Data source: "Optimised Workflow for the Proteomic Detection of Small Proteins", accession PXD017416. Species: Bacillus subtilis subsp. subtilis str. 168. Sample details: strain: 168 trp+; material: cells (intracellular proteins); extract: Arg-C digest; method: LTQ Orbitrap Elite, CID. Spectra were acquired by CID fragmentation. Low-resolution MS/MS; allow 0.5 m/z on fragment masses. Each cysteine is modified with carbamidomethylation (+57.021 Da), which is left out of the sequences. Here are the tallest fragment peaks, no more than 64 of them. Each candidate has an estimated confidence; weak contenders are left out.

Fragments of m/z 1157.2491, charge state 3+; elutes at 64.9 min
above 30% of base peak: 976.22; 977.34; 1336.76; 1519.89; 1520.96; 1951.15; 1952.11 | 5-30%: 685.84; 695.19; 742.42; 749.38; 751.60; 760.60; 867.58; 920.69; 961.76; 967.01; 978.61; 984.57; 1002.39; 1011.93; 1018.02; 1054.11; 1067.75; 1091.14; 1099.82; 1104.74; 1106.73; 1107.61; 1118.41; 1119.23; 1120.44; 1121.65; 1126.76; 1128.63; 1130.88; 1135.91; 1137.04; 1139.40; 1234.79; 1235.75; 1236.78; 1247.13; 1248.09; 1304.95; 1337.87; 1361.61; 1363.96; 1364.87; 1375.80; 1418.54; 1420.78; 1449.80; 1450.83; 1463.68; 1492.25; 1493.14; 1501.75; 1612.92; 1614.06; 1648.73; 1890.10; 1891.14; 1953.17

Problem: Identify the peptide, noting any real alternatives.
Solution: GESHGPQLTTIIEGVPAGLYITEEDINFELAR
Assignment confidence: very strong

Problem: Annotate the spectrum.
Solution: 749.38: y6; 760.60: b15²⁺; 920.69: b19-H2O²⁺; 976.22: y17²⁺; 1002.39: b20-H2O²⁺; 1054.11: y19²⁺; 1067.75: b21²⁺; 1104.74: b11-NH3; 1106.73: y9; 1107.61: y9 M+1; 1118.41: b22²⁺; 1121.65: b11; 1234.79: b12; 1235.75: y10; 1236.78: y10 M+1; 1247.13: b24²⁺; 1304.95: b25²⁺; 1336.76: y11; 1337.87: y11 M+1; 1361.61: b26²⁺; 1418.54: b27²⁺; 1420.78: b14; 1449.80: y12; 1450.83: y12 M+1; 1519.89: b15; 1520.96: b15 M+1; 1612.92: y13; 1614.06: y13 M+1; 1648.73: b31²⁺; 1951.15: y17; 1952.11: y17 M+1

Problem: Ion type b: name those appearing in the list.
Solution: b11, b12, b14, b15, b21, b22, b24, b25, b26, b27 and b31.